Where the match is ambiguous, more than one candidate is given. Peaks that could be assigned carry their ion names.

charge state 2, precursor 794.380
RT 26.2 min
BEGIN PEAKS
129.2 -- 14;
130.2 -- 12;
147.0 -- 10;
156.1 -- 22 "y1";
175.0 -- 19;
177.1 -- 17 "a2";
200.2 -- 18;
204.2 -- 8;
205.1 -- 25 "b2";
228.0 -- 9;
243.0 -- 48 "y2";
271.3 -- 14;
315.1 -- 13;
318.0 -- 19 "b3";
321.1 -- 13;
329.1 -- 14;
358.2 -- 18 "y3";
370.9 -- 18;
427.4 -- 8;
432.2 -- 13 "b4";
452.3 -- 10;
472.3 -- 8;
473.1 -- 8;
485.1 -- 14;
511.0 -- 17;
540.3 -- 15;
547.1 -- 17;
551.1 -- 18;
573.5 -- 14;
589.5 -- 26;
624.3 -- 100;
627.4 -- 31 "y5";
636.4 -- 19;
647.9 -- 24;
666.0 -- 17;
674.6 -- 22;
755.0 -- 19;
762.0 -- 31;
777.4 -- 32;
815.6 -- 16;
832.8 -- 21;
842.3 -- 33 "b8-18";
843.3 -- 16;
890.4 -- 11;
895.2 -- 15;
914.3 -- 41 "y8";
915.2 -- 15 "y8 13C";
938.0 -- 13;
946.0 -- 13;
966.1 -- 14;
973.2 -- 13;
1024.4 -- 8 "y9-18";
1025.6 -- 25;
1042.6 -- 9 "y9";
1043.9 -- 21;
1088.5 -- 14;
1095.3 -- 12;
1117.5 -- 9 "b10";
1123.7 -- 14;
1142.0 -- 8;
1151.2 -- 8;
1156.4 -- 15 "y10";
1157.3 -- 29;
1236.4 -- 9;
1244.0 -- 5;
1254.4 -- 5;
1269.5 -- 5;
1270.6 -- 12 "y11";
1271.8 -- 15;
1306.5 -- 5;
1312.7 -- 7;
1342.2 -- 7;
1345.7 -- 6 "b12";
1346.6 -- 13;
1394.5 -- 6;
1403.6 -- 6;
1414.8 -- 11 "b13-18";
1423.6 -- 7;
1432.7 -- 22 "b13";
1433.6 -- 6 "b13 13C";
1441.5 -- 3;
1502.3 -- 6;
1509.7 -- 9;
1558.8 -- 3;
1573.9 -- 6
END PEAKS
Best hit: GFLNNQGETRLDSH (0.99)
Mods: none; Formula: C66H102N22O24; Monoisotopic mass: 1586.7437 Da; Explained intensity: 28%; Bond coverage: 10 of 13; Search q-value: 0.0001; Protein's organism: Xenopus laevis; Neutral mass: 1586.745 Da

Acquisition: Species: Xenopus laevis. Conditions of this sample: material: egg extract; extract: biotinylated H3.3 N-terminal tail peptide pull-down, streptavidin beads. Cleavage enzyme: trypsin. Fragmentation: HCD; instrument: Orbitrap Fusion. Fragments were measured at unit resolution, so match them within 0.5 m/z.